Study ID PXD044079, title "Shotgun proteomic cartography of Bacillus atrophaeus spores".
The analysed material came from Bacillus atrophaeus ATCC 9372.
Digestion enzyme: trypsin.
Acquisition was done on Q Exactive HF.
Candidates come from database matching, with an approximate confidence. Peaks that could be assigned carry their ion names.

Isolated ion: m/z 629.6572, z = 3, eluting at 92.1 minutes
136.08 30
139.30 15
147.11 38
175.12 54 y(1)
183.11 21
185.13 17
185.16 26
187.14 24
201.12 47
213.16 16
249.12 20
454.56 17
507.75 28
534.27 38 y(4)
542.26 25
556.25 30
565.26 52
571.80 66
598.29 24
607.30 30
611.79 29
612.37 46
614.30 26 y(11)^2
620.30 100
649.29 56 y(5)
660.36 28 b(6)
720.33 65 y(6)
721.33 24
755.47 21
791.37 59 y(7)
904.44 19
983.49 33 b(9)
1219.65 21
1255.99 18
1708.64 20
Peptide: STLEKTPPELAADIMDR (prob. 0.90)
Elemental formula: C80H135N21O29S
Precursor mass error: +2.2 ppm
Protein match: Cell shape-determining protein MreB (mreB, A0ABN3ZG78)
Measured neutral mass: 1885.950 Da